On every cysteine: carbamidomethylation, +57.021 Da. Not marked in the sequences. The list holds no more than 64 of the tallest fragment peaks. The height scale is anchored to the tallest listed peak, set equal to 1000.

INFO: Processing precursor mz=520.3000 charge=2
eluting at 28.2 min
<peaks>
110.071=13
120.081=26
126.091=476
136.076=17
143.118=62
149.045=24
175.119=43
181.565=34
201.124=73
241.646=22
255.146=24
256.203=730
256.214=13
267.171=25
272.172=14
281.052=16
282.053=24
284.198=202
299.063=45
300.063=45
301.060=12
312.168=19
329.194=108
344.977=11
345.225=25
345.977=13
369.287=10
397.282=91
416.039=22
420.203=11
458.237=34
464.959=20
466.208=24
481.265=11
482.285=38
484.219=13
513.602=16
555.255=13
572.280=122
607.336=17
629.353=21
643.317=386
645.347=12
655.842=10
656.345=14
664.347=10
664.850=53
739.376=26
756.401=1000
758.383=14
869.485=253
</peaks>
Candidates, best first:
- K[Acetyl]LLANEGPR	99%
Modifications: acetylation on K1 | Molecular formula: C45H78N14O14 | Calculated mass: 1038.5822 Da | Precursor mass error: +3.1 ppm | Intensity explained: 84% | Cleavages seen: 8 of 8 | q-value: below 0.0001 | Source protein: Mitochondrial glycine transporter YMC1 (YMC1, P32331) | Protein's organism: Saccharomyces cerevisiae
Marked peaks: 756.401 is y7, 256.203 is a2, 126.091 is imm K(ac)-NH3, 643.317 is y6, 869.485 is y8, 284.198 is b2, 572.280 is y5, 329.194 is y3, 397.282 is b3, 143.118 is a1, 175.119 is y1, 458.237 is y4, 739.376 is y7-NH3, 267.171 is b2-NH3, 255.146 is y2-NH3, 312.168 is y3-NH3, 272.172 is y2, 555.255 is y5-NH3, 369.287 is a3

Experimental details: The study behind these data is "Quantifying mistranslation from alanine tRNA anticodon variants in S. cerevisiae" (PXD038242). Organism of origin: Saccharomyces cerevisiae. Conditions of this sample: material: cells; medium: medium lacking leucine and uracil. Digestion protease: trypsin. MS instrument: Orbitrap Eclipse | fragmentation: HCD.